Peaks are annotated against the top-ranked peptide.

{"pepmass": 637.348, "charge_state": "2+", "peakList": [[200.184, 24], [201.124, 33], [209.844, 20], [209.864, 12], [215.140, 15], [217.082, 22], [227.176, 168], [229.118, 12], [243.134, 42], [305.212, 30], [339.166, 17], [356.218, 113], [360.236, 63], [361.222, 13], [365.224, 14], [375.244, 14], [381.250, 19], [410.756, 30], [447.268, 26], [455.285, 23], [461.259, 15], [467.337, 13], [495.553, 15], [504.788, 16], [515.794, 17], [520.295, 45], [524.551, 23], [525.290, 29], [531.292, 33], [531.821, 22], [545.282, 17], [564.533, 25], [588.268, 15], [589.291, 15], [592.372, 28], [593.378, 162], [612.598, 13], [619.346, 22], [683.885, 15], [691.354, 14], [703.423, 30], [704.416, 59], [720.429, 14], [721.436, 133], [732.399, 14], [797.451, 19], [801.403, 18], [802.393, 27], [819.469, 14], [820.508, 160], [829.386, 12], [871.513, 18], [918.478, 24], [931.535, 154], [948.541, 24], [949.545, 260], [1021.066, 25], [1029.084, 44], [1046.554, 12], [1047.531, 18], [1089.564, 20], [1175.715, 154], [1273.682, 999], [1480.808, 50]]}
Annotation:
| m/z | ion |
|---|---|
| 949.545 | y9-H3PO4 |
| 227.176 | b2 |
| 593.378 | y6-H3PO4 |
| 820.508 | y8-H3PO4 |
| 721.436 | y7-H3PO4 |
| 356.218 | b3 |
| 410.756 | y8-H3PO4 2+ |
| 305.212 | y3 |
| 802.393 | y7-NH3 |
| 918.478 | y8 |
| 455.285 | b4 |
| 531.821 | y10-H3PO4 2+ |
| 801.403 | y7-H2O |
| 1047.531 | y9 |
| 871.513 | b8-H3PO4 |
| 691.354 | y6 |
| 467.337 | y4 |
| 361.222 | y7-H3PO4 2+ |
Match: LLEVQGS[Phospho]R[Label:13C(6)]PGK[Label:2H(4)] (very strong)
Mods: phosphorylation on S7, a heavy SILAC label on R8 and a SILAC label on K11
Molecular formula: C45[13C]6H87[2H]4N16O19P
Monoisotopic mass: 1272.6836 Da
Explained intensity: 35%
Cleavages seen: 6 of 10
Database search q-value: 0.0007
Protein match: Serine/threonine-protein phosphatase PP1-alpha catalytic subunit (PPP1CA, P62136)
Residues: 16-26
Stretches of unproven order: G6-S7, P9-K11

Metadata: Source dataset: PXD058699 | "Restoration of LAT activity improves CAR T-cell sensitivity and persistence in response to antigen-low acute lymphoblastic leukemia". The sample is from Homo sapiens. Enzymatic digestion was performed using trypsin. The instrument used was Q Exactive HF-X. Note that fragments of known charge are reported as if singly charged.